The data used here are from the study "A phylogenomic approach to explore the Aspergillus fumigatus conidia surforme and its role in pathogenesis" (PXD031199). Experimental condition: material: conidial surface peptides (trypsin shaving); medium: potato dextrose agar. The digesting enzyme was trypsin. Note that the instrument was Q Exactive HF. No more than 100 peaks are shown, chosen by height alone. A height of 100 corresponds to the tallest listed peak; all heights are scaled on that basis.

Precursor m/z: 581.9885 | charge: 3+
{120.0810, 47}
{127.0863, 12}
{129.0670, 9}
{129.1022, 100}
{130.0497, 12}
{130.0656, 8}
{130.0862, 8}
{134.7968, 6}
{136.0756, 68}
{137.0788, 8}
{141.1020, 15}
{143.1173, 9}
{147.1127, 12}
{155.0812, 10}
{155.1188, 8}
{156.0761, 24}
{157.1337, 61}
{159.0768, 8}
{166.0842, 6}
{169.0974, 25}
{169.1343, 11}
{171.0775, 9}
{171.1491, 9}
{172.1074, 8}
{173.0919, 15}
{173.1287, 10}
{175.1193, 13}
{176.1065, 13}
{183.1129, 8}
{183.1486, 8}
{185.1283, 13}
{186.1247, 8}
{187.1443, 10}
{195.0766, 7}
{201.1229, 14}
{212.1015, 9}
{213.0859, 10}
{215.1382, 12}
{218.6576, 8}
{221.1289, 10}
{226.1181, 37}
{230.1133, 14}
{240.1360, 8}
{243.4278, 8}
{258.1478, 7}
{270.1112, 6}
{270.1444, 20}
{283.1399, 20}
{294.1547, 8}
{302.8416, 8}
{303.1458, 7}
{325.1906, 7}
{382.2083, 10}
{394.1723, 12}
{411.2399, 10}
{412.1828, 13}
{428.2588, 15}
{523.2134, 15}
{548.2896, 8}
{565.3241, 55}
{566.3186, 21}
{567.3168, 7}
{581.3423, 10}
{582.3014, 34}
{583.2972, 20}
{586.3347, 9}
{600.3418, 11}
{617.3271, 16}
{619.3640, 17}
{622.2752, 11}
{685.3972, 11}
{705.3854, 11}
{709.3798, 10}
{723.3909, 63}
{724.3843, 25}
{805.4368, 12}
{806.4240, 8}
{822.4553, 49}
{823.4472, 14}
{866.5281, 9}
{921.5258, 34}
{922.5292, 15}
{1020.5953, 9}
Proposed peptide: ALQEGPQVVVGTPGRVH
Confidence: very high, 99%
Modifications: none
Error: +0.5 ppm
Matched intensity: 31%
Backbone bonds with an ion: 8 of 16
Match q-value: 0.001
Peptide ends: one end was not made by the enzyme
Peak labels: y1 (156.0761), a2 (157.1337), b2 (185.1283), internal GPQ (283.1399), internal GPQV (382.2083), y3 (411.2399), internal QEGP (412.1828), y5-NH3 (548.2896), y5 (565.3241), y11-NH3^2 (566.3186), y7-H2O (705.3854), y7 (723.3909), y8-NH3 (805.4368), y8 (822.4553), y9 (921.5258), y9 M+1 (922.5292), y10 (1020.5953)